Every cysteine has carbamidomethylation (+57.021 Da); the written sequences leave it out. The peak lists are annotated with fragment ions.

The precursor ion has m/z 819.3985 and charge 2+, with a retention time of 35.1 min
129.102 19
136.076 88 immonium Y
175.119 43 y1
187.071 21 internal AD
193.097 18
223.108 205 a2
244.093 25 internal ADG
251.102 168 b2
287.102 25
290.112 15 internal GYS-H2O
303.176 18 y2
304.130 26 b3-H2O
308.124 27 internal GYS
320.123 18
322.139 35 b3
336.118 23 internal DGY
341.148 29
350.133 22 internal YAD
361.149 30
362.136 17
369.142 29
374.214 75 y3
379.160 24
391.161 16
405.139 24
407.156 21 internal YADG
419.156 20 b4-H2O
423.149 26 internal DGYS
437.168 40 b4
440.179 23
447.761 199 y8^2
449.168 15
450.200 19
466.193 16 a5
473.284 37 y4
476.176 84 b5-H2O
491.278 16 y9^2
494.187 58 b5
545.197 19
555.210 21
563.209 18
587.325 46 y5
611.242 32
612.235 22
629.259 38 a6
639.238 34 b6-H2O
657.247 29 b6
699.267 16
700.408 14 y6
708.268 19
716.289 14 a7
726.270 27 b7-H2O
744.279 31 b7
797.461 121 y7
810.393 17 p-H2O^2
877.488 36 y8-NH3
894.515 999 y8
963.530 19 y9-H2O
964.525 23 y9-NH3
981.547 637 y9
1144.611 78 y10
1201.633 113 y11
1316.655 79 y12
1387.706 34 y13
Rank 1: SYADGYSPPLNVAQR
Probability: 99%
Also possible: none
Mods: none | Calculated monoisotopic mass: 1636.7845 Da | Error: -1.3 ppm | Explained intensity: 89% | Cleavages seen: 13 of 14 | Protein's organism: Homo sapiens | Observed mass: 1636.782 Da | Order not shown by the fragments: S1-Y2

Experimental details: Organism(s): Homo sapiens. For these spectra the fragmentation method was HCD.